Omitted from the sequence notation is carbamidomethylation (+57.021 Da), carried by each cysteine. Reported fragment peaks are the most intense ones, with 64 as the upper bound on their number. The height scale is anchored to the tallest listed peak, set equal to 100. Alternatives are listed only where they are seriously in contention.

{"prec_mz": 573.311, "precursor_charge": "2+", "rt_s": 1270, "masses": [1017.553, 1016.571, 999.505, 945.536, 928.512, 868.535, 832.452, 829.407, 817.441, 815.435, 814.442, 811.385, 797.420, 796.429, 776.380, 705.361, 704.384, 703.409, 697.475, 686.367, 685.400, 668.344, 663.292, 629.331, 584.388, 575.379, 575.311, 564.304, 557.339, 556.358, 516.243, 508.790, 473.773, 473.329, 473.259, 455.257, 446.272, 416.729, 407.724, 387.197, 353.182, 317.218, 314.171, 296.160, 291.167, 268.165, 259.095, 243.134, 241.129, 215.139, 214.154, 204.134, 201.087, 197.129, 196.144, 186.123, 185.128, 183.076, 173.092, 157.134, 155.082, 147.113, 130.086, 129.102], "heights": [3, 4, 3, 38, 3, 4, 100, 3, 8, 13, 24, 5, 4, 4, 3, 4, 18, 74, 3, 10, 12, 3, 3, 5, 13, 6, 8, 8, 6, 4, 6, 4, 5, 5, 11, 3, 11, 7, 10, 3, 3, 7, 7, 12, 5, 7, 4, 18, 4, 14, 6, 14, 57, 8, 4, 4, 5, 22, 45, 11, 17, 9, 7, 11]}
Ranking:
#1 EALEETRLGK, 99%
Modifications: none
Monoisotopic mass: 1144.6088 Da
Share of listed intensity explained: 73%
Cleavages seen: 7 of 9
Neutral mass: 1144.607 Da
Matched peaks:
m/z 832.45: y7
m/z 703.41: y6
m/z 201.09: b2
m/z 173.09: a2
m/z 945.54: y8
m/z 814.44: y7-H2O
m/z 183.08: b2-H2O
m/z 243.13: internal LE
m/z 215.14: internal LE-CO
m/z 204.13: y2
m/z 685.40: y6-H2O
m/z 296.16: b3-H2O
m/z 129.10: y1-H2O
m/z 157.13: internal AL-CO
m/z 407.72: y7-H2O++
m/z 147.11: y1
m/z 564.30: prec-H2O++
m/z 317.22: y3
m/z 416.73: y7++
m/z 314.17: b3
m/z 130.09: y1-NH3
m/z 516.24: internal EETR
m/z 557.34: y5-NH3
m/z 185.13: internal AL
m/z 1016.57: y9
m/z 508.79: y9++
m/z 556.36: y5-H2O
m/z 186.12: y2-H2O
m/z 829.41: b7
m/z 928.51: y8-NH3
m/z 999.51: b9
m/z 387.20: internal ETR

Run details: Recorded for this sample: run type: standard. The technique used to fragment the peptides was HCD. These are synthetic peptides, not a digest.